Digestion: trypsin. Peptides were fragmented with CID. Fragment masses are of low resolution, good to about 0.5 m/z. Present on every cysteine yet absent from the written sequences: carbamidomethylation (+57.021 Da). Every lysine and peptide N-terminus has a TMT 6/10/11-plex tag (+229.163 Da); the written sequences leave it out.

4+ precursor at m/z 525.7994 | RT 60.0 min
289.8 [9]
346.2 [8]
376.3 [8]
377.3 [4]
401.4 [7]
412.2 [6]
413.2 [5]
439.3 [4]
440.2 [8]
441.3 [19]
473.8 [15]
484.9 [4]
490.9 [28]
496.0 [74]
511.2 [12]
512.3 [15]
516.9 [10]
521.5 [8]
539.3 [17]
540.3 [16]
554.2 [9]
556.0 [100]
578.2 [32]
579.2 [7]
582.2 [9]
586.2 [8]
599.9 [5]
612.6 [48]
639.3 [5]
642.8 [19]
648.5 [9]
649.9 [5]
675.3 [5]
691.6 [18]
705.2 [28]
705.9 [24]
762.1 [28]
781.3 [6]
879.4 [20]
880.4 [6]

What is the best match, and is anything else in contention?
DVKPPDLWIHHER, probability 99%

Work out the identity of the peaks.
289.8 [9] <y4++>
346.2 [8] <y5++>
376.3 [8] <?>
377.3 [4] <?>
401.4 [7] <b3++>
412.2 [6] <?>
413.2 [5] <?>
439.3 [4] <y6++>
440.2 [8] <?>
441.3 [19] <y3>
473.8 [15] <?>
484.9 [4] <?>
490.9 [28] <?>
496.0 [74] <y7++>
511.2 [12] <?>
512.3 [15] <?>
516.9 [10] <?>
521.5 [8] <p-H2O++++>
539.3 [17] <?>
540.3 [16] <?>
554.2 [9] <b10+++>
556.0 [100] <b6++>
578.2 [32] <y4>
579.2 [7] <y4 M+1>
582.2 [9] <?>
586.2 [8] <y12+++>
599.9 [5] <?>
612.6 [48] <b7++>
639.3 [5] <?>
642.8 [19] <b12+++>
648.5 [9] <?>
649.9 [5] <?>
675.3 [5] <?>
691.6 [18] <y5>
705.2 [28] <?>
705.9 [24] <b8++>
762.1 [28] <b9++>
781.3 [6] <?>
879.4 [20] <?>
880.4 [6] <?>

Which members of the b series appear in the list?
b3, b6, b7, b8, b9, b10 and b12.

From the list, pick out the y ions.
y3, y4, y5, y6, y7 and y12.

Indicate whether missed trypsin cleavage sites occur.
Count: 0.

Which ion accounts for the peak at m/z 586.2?
Ion y12+++ is the peak at m/z 586.2: the last 12 residues (VKPPDLWIHHER), charge 3+.